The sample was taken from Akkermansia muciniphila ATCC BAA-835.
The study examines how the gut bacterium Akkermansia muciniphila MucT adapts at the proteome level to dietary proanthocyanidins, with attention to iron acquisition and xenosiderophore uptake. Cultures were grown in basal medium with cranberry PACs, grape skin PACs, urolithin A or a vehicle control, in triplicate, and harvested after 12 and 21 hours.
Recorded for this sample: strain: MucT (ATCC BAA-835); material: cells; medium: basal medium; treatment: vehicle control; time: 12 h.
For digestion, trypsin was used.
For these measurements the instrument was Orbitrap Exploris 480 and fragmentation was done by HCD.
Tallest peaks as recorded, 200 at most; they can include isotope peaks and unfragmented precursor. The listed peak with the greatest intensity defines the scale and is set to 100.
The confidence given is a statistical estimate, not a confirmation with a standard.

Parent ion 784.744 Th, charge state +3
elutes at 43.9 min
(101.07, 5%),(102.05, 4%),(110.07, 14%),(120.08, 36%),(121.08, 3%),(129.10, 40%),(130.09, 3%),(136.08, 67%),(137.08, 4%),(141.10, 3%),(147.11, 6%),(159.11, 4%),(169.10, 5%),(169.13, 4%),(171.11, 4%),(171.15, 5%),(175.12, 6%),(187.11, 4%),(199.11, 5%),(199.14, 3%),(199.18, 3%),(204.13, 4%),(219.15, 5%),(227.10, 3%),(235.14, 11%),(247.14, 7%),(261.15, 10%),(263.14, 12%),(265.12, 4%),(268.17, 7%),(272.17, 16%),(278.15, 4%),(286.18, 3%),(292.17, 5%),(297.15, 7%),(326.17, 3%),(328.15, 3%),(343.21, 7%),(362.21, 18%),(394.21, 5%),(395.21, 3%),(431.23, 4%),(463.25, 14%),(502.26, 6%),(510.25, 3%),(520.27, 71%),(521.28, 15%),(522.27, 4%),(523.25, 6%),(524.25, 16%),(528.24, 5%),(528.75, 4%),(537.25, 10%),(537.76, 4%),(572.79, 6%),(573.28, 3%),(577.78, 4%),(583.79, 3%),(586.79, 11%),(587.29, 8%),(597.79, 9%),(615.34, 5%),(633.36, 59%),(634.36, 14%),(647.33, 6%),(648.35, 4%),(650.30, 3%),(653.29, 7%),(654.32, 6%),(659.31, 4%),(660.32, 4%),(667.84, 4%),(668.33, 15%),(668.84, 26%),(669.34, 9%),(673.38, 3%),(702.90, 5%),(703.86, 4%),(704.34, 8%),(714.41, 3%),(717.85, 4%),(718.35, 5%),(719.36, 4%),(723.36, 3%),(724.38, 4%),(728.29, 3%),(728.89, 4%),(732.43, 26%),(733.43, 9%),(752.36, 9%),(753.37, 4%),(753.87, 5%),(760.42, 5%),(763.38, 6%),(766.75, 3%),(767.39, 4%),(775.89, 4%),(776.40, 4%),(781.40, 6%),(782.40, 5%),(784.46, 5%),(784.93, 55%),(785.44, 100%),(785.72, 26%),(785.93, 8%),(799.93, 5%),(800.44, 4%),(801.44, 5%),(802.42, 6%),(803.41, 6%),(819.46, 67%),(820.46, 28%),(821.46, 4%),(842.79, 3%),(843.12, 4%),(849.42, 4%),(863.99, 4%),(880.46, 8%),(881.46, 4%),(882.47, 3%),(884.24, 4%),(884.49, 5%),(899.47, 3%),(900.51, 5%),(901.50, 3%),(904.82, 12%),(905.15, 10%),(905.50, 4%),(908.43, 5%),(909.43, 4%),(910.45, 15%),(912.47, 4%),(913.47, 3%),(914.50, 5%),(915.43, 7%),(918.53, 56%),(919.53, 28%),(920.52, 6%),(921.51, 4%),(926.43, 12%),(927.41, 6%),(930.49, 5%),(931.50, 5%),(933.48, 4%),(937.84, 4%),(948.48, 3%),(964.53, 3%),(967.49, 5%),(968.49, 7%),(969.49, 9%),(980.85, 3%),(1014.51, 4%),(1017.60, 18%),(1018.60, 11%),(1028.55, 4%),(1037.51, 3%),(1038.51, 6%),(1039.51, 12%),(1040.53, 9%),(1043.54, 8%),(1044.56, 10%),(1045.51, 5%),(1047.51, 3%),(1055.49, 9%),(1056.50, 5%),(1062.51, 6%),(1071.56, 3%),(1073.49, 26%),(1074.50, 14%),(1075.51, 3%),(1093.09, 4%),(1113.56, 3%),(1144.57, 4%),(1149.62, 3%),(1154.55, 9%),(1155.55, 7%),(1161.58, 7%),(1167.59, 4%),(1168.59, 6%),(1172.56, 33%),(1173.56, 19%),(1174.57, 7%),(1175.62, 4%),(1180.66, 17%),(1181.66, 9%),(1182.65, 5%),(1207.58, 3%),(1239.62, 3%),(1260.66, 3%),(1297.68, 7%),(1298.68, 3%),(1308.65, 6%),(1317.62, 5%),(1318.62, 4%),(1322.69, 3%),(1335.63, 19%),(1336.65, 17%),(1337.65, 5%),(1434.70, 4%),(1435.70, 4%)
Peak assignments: 147.11 (y(1)), 204.13 (y(2)), 261.15 (y(3)), 362.21 (y(4)), 463.25 (y(5)), 520.27 (y(6)), 633.36 (y(7)), 732.43 (y(8)), 819.46 (y(9)), 918.53 (y(10)), 1017.60 (y(11)), 1180.66 (y(12)), 926.43 (b(8)), 1073.49 (b(9)), 537.25 (b(9)++), 1172.56 (b(10)), 586.79 (b(10)++), 1335.63 (b(11)), 1434.70 (b(12)), 717.85 (b(12)++), 767.39 (b(13)++), 129.10 (y(1)-H2O), 130.09 (y(1)-NH3), 187.11 (y(2)-NH3), 502.26 (y(6)-H2O), 615.34 (y(7)-H2O), 714.41 (y(8)-H2O), 900.51 (y(10)-H2O), 901.50 (y(10)-NH3), 1055.49 (b(9)-H2O), 528.24 (b(9)-H2O++), 1154.55 (b(10)-H2O), 577.78 (b(10)-H2O++), 1317.62 (b(11)-H2O), 659.31 (b(11)-H2O++), 102.05 (a(1)), 265.12 (a(2)), 1144.57 (a(10)), 171.11 (internal LG), 171.15 (internal VV-CO), 199.14 (internal VV), 219.15 (internal FV-CO), 235.14 (internal VY-CO), 247.14 (internal FV), 263.14 (internal VY), 268.17 (internal VVS-H2O), 286.18 (internal VVS), 292.17 (internal YK), 653.29 (internal PYTSGF), 120.08 (imm(F)), 136.08 (imm(Y)), 121.08 (imm(F) iso1), 137.08 (imm(Y) iso1), 521.28 (y(6) iso1), 528.75 (b(9)-H2O++ iso1), 537.76 (b(9)++ iso1), 587.29 (b(10)++ iso1), 634.36 (y(7) iso1), 718.35 (b(12)++ iso1), 733.43 (y(8) iso1), 820.46 (y(9) iso1), 821.46 (y(9) iso2), 919.53 (y(10) iso1), 1018.60 (y(11) iso1), 1074.50 (b(9) iso1), 1075.51 (b(9) iso2), 1155.55 (b(10)-H2O iso1), 1173.56 (b(10) iso1), 1174.57 (b(10) iso2), 1181.66 (y(12) iso1), 1182.65 (y(12) iso2), 1318.62 (b(11)-H2O iso1), 1435.70 (b(12) iso1)
Matches:
* EYKPYTSGFVYVVSVLGTTGGK: secure
Modifications: none; Elemental formula: C110H166N24O33; Monoisotopic mass: 2351.2049 Da; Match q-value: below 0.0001; From protein: Tryptophan synthase alpha chain (trpA, B2ULH0); Precursor neutral mass: 2351.210 Da; Stretches of unproven order: E1-G8